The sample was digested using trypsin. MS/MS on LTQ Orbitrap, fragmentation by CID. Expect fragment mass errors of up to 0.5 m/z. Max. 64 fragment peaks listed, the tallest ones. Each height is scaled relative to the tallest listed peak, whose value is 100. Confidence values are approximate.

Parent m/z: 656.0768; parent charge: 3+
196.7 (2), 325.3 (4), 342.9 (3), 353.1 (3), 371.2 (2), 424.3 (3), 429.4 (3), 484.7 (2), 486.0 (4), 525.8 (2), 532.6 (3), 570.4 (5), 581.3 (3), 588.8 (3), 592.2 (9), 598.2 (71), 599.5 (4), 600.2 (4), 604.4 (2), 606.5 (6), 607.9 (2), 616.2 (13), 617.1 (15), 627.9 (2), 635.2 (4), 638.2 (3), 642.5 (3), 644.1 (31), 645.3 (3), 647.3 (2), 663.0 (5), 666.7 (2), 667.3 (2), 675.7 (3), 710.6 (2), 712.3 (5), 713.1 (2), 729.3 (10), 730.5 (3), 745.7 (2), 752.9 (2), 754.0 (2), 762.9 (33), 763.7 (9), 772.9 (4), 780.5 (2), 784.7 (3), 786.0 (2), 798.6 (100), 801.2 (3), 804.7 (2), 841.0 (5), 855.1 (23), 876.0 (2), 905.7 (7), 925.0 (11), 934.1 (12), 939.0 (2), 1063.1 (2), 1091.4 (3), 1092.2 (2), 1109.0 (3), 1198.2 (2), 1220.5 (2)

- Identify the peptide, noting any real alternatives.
  VGTIATVLQLLKLPDGTVK (99%)

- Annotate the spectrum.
  616.2 is y6, 729.3 is y7, 429.4 is y8^2, 486.0 is y9^2, 606.5 is y11^2, 663.0 is y12^2, 762.9 is y14^2, 798.6 is y15^2, 855.1 is y16^2, 905.7 is y17^2, 934.1 is y18^2, 371.2 is b4, 642.5 is b7, 925.0 is y18-18^2, 617.1 is y18-18^3, 424.3 is b5-18, 730.5 is y7 isotope

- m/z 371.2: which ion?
  The peak at m/z 371.2 belongs to b4, i.e. the first 4 residues (VGTI), charge 1+.

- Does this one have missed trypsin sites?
  Missed cleavage count: 1; located after K12.